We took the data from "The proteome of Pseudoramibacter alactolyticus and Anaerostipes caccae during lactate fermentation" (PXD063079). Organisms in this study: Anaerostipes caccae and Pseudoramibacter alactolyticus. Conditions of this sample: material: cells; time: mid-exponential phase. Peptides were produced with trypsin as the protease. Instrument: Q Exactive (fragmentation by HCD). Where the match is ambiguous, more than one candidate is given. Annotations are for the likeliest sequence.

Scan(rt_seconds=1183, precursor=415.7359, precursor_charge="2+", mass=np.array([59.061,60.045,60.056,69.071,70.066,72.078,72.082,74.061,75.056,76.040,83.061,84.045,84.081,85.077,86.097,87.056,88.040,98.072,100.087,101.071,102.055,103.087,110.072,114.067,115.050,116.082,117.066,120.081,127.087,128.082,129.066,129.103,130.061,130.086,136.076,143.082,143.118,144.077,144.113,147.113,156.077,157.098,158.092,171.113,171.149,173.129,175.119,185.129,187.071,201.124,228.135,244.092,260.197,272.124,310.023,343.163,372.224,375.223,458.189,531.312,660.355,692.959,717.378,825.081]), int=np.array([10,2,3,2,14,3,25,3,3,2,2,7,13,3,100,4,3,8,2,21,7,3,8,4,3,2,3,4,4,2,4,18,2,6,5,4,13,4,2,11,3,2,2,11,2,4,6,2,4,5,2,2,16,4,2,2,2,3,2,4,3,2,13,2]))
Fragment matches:
- y1, 147.113
- y2, 260.197
- y3, 375.223
- y5, 531.312
- y6, 660.355
- y7, 717.378
- b2, 171.113
- y1-H2O, 129.103
- y1-NH3, 130.086
- a2, 143.118
- int(GV), 157.098
- int(GE), 187.071
- int(GEG), 244.092
- int(GVD), 272.124
- int(GEGV), 343.163
- V immonium, 72.082
- E-H2O immonium, 84.045
- K-NH3 immonium, 84.081
- L/I immonium, 86.097
- D immonium, 88.040
- E immonium, 102.055
Possible identities:
* LGEGVDIK | very strong
PTMs: none | Calculated monoisotopic mass: 829.4545 Da | Explained intensity: 61% | Backbone bonds with an ion: 6 of 7 | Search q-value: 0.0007 | Precursor neutral mass: 829.457 Da